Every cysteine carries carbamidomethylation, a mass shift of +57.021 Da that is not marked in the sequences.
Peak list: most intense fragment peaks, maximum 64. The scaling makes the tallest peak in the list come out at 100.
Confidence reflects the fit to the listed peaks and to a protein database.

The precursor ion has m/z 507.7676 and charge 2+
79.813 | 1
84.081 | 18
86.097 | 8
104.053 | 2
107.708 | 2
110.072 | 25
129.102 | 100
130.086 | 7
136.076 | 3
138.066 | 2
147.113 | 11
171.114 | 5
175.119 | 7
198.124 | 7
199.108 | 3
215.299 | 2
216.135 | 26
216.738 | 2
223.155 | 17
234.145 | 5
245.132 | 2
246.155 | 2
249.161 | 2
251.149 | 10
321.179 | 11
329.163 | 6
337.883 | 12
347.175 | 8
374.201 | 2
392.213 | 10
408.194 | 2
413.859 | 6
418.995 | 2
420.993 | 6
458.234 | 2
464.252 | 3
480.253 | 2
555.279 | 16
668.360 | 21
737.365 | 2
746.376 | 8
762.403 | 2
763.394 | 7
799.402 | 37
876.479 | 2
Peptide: SKMLYASSK (50%); else SKMIYASSK (50%)
I/L variants: identical fragment masses.
Peak assignments for the leading candidate: {"84.081": "imm(K-NH3)", "86.097": "imm(L/I)", "104.053": "imm(M)", "129.102": "y1-H2O", "130.086": "y1-NH3", "136.076": "imm(Y)", "147.113": "y1", "198.124": "b2-H2O", "199.108": "b2-NH3", "216.135": "b2", "234.145": "y2", "245.132": "internal ML", "321.179": "y3", "329.163": "b3-H2O", "347.175": "b3", "374.201": "y4-H2O", "392.213": "y4", "408.194": "internal MLY", "464.252": "y8^2", "555.279": "y5", "668.360": "y6", "799.402": "y7"}

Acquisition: Cleavage enzyme: trypsin. Tandem mass spectra were obtained on Q Exactive HF.